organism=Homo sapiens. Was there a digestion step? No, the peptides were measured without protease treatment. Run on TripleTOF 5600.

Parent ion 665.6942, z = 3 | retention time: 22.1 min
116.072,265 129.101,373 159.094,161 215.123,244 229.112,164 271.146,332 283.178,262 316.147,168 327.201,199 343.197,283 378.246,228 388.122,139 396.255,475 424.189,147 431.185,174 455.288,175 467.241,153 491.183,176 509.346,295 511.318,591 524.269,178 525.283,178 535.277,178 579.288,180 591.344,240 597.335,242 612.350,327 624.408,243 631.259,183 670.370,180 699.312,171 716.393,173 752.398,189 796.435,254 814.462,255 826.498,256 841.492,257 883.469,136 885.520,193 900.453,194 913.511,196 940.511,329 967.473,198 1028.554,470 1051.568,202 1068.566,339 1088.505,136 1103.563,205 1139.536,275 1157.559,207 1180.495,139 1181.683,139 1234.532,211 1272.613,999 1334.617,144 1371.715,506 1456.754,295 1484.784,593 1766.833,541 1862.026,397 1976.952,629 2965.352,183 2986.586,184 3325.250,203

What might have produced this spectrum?
IRNVETTVDEDVLPGKLP
Assignment confidence: 99%
Other contenders: none

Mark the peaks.
116.072 is y1, 511.318 is y5, 624.408 is y6, 1181.683 is y11, 591.344 is y11++, 612.350 is b5, 814.462 is b7, 913.511 is b8, 1028.554 is b9, 1157.559 is b10, 579.288 is b10++, 1272.613 is b11, 1371.715 is b12, 1484.784 is b13, 940.511 is b17++, 796.435 is b7-H2O, 1139.536 is b10-H2O, 1862.026 is b17-H2O, 885.520 is a8, 1456.754 is a13, 283.178 is internal PGK, 316.147 is internal TVD

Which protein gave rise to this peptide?
Glycoprotein integral membrane protein 1 (GINM1, Q9NU53), residues 209 to 226.

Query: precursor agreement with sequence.
The theoretical value, m/z 665.6967, yields a relative error of -3.8 ppm.